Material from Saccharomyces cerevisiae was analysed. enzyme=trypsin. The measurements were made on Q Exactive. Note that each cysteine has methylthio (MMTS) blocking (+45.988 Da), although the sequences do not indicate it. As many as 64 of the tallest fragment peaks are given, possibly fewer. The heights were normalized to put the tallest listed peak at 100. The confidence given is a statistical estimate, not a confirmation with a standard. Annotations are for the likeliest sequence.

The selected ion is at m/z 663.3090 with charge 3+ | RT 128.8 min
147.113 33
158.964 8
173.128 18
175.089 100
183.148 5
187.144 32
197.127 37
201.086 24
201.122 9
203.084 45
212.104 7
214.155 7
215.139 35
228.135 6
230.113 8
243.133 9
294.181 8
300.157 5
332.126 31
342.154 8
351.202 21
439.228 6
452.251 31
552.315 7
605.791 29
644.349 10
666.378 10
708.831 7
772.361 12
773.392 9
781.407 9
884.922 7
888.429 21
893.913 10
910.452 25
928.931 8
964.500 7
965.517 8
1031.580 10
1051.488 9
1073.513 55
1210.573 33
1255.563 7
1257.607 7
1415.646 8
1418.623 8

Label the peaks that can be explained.
147.113 y1 +K
294.181 y2 +F
351.202 y3 +G
452.251 y4 +T
666.378 y6 +TL
781.407 y7 +D
910.452 y8 +E
1073.513 y9 +Y
1210.573 y10 +H
605.791 y10^2
772.361 y13^2 +EGF
928.931 y16^2 +AEI
203.084 b2 +MA
332.126 b3 +E
175.089 a2
187.144 internal TL-CO
197.127 internal TL-H2O
201.086 internal AE
215.139 internal TL
243.133 internal EI
300.157 internal IEG
342.154 internal GFH

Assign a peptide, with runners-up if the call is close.
MAEIEGFHYEDTLTGFK 99%

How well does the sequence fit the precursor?
The error is +0.9 ppm relative to the theoretical m/z of 663.3084.

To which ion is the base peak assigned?
The identity of the m/z 175.089 peak is a2: the first 2 residues (MA), charge 1+, minus CO.